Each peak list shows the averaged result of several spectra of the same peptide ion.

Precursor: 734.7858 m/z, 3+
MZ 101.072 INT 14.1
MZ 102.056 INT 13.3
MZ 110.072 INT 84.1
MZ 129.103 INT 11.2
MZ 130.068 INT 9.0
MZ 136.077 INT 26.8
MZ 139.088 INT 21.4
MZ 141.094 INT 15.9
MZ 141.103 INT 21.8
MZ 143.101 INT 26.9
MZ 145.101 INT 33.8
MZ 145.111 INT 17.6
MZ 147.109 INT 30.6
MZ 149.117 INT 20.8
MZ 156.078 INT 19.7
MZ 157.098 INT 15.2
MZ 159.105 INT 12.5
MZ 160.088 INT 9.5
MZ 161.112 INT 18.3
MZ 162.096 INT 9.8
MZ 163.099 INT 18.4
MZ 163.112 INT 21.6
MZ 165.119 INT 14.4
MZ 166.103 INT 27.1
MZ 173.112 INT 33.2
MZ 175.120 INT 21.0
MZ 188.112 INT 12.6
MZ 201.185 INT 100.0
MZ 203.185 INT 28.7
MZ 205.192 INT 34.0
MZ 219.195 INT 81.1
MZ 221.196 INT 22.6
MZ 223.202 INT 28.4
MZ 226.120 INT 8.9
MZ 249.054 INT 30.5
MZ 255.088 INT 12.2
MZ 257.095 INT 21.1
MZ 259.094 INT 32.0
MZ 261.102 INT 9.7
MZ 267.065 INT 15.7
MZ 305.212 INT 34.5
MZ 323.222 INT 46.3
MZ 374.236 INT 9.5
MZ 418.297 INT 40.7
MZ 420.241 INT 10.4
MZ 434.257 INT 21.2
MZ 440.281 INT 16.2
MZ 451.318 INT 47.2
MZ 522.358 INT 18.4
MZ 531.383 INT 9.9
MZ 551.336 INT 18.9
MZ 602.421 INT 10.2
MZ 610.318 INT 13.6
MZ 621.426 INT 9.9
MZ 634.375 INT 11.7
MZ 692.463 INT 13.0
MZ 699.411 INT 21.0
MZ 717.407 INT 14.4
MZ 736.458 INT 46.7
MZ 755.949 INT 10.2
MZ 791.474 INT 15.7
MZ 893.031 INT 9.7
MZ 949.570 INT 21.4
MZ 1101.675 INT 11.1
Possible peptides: {"(+304.21)-LLAIDRDPQAIAVAK(+304.21)": "confident, 99%"}
PTMs: an iTRAQ 8-plex tag on the N-terminus and an iTRAQ 8-plex tag on K15
Calculated monoisotopic mass: 2201.3357 Da
Matched intensity: 19%
Bond coverage: 9 of 14
Protein match: Ribosomal RNA small subunit methyltransferase H (rsmH, P60390)
Protein positions: 51-65
Peaks accounted for:
451.318,y_1
522.358,y_2
621.426,y_3
692.463,y_4
893.031,y_14++
418.297,b_1
531.383,b_2
602.421,b_3
1101.675,b_7
551.336,b_7++
699.411,b_10++
755.949,b_11++
791.474,b_12++
101.072,imm. Q
305.212,cleaved tag

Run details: Biological source: Escherichia coli. Precursors were fragmented using HCD.